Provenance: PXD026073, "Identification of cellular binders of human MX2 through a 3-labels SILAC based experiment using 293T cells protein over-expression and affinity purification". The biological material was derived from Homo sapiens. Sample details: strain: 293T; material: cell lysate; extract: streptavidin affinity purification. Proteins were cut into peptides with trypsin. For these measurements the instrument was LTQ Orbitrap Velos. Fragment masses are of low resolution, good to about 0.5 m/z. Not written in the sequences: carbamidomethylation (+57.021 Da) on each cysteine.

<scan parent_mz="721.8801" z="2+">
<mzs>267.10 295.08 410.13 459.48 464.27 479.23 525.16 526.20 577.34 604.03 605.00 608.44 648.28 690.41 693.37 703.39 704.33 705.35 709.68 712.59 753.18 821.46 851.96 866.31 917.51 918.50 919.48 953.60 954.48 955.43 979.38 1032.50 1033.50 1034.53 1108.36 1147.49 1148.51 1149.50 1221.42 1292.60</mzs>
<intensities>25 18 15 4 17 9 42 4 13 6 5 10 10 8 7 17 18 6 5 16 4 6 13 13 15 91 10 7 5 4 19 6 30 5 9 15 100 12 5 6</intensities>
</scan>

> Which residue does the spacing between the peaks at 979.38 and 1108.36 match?
Subtraction gives 128.98, which matches the residue mass of glutamate (E) (129.04).

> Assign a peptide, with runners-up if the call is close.
FFDDPMLLELAK[+4.0251] [99%]

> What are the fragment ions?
{"a2": 267.10, "b2": 295.08, "b3": 410.13, "y4": 464.27, "b4": 525.16, "b4 M+1": 526.20, "y5": 577.34, "y11 2+": 648.28, "y6": 690.41, "prec-H2O 2+": 712.59, "b6": 753.18, "y7": 821.46, "b7": 866.31, "y8": 918.50, "y8 M+1": 919.48, "b8": 979.38, "y9": 1033.50, "y9 M+1": 1034.53, "b9": 1108.36, "y10": 1148.51, "y10 M+1": 1149.50, "b10": 1221.42, "b11": 1292.60}